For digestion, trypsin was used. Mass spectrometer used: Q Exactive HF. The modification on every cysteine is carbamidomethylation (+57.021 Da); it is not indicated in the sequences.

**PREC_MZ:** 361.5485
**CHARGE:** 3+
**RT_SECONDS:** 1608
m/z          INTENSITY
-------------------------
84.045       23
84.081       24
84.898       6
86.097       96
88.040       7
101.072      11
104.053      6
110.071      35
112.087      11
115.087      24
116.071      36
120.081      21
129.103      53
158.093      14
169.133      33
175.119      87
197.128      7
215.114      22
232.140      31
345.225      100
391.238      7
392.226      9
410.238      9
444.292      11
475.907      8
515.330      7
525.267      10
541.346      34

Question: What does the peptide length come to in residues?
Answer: 10 residues.

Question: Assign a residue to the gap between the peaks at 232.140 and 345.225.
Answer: The gap is 113.085, which matches leucine or isoleucine (L/I), residue mass 113.084.

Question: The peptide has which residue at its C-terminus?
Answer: R (arginine).

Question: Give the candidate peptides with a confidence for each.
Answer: QGKLDPVIGR
Confidence: 99%

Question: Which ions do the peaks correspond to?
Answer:
- 175.12: y1
- 232.14: y2
- 345.23: y3
- 444.29: y4
- 541.35: y5
- 215.11: y2-NH3
- 410.24: b4-NH3
- 525.27: b5-NH3
- 101.07: a1
- 158.09: a2
- 169.13: internal PV-CO
- 197.13: internal PV
- 84.05: immonium Q-NH3
- 84.08: immonium K-NH3
- 86.10: immonium L/I
- 88.04: immonium D
- 112.09: immonium R-NH3

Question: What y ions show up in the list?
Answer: y1, y2, y3, y4 and y5.

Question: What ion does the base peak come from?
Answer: mz=345.225; ion=y3; description=the last 3 residues (IGR), charge 1+